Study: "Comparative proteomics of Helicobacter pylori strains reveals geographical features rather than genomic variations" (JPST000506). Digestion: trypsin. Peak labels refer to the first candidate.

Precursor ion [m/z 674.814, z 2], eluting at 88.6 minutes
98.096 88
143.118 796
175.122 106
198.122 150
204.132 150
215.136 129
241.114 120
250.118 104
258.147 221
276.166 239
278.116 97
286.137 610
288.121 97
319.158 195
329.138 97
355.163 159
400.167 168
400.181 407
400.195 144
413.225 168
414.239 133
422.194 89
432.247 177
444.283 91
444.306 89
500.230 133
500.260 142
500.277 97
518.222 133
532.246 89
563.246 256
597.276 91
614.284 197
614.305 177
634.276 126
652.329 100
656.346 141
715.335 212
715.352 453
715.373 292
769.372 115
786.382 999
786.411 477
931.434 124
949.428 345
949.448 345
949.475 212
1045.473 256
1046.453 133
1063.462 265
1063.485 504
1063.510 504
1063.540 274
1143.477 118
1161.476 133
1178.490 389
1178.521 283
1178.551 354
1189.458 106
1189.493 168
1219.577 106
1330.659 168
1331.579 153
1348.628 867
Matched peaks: y1 175.122, y2 276.166, y3 413.225, y4 500.260, y5 614.305, y6 715.352, y7 786.382, y8 949.448, y9 1063.485, y9++ 532.246, y10 1178.521, b2 286.137, b3 400.181, b4 563.246, b5 634.276, y5-NH3 597.276, y7-NH3 769.372, y8-H2O 931.434, y9-H2O 1045.473, y9-NH3 1046.453, y10-NH3 1161.476, a1 143.118, a2 258.147, p 1348.628
Proposed sequence: (+57.02)-LDNYATNSHTR
How sure: good, 90%
Formula: C55H85N19O21
Observed mass: 1347.613 Da
Order not fixed by the main ion series: none